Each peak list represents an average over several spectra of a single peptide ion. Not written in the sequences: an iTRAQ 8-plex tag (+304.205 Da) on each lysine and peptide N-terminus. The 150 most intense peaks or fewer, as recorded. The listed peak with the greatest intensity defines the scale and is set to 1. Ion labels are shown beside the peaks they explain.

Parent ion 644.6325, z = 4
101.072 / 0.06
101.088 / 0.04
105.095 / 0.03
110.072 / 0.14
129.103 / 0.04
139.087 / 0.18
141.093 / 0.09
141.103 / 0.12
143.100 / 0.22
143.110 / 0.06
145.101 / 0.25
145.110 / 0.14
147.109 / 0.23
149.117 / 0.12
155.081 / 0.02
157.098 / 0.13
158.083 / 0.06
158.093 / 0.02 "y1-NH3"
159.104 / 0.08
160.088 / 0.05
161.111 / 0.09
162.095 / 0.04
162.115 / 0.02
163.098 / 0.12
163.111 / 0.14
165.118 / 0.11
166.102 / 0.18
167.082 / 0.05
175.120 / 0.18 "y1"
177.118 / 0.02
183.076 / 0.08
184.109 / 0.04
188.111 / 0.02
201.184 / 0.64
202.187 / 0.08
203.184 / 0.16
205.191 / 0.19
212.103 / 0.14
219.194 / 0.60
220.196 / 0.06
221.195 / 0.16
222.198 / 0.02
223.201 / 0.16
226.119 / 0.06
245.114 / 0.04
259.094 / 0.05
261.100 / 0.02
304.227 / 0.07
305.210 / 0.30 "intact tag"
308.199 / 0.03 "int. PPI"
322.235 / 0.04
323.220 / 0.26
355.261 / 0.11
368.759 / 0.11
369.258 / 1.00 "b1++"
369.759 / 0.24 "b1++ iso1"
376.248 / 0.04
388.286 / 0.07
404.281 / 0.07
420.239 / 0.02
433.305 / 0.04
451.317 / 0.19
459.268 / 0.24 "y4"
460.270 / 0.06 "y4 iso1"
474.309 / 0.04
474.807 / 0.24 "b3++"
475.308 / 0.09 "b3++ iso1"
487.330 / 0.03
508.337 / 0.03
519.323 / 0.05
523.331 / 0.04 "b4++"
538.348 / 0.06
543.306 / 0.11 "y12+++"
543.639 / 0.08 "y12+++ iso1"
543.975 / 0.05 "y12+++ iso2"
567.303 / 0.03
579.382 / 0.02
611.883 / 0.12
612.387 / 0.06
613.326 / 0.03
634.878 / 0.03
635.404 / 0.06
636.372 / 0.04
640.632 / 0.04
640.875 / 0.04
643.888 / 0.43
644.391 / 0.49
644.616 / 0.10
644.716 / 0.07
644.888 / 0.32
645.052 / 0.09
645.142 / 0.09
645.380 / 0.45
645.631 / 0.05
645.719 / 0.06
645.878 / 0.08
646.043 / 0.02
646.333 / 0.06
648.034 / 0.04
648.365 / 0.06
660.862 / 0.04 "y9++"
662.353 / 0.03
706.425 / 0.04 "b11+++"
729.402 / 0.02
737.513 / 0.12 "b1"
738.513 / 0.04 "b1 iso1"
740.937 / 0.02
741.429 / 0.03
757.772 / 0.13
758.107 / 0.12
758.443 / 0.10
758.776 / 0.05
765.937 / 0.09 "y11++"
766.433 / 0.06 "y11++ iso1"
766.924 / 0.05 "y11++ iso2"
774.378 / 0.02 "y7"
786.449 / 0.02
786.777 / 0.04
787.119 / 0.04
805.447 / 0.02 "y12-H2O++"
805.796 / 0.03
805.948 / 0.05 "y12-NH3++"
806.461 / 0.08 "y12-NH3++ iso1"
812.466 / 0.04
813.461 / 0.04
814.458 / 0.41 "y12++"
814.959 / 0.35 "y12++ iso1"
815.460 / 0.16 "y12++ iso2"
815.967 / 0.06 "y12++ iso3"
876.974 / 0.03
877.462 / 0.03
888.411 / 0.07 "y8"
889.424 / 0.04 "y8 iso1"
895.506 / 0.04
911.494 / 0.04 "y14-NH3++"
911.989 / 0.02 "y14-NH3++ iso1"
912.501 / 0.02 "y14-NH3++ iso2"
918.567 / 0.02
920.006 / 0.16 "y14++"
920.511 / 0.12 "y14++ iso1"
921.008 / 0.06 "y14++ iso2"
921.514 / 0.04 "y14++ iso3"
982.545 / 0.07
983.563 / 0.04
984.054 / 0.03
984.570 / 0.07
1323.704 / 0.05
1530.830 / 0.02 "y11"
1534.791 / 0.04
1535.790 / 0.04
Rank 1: KPNPPIKNEADNGLR [secure, 99%]
Calculated monoisotopic mass: 2574.5010 Da | Intensity explained: 31% | Backbone bonds with an ion: 8 of 14 | From protein: Peptidyl-prolyl cis-trans isomerase A (ppiA, P0AFL3) | Species: Escherichia coli

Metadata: Sample origin: Escherichia coli. Ion dissociation was performed by HCD.